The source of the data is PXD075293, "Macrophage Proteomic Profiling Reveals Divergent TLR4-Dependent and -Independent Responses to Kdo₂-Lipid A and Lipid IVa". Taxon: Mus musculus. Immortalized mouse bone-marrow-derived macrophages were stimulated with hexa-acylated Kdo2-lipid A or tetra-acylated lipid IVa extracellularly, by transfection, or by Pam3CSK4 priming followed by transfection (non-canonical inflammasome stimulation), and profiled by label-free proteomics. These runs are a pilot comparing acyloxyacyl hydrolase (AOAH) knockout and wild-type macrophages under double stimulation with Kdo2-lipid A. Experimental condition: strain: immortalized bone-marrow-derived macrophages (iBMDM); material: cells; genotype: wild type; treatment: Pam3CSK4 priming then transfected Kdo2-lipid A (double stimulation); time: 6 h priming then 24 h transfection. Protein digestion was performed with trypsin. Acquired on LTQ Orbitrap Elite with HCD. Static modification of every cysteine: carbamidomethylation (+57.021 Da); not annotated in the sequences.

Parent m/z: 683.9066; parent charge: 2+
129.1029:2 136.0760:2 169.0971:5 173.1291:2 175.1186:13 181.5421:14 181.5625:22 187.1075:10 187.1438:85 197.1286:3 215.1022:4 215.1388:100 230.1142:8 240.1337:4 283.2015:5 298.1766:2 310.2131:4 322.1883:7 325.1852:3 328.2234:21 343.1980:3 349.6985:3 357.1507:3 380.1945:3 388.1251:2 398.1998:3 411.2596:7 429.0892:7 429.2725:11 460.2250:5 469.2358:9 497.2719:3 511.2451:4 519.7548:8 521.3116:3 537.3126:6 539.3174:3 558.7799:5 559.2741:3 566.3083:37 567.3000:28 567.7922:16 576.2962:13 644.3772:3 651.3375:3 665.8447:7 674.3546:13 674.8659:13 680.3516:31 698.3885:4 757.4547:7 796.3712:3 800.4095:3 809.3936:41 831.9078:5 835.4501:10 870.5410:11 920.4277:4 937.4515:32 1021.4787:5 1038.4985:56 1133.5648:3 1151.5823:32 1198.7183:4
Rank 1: PAAGTVILLENLR
Posterior probability: 80%
Neutral mass: 1365.799 Da
Fragment annotation:
175.1186	y1
870.5410	y7
757.4547	y6
169.0971	b2
1198.7183	y11
240.1337	b3
497.2719	b6
644.3772	y5
380.1945	b5-H2O
398.1998	b5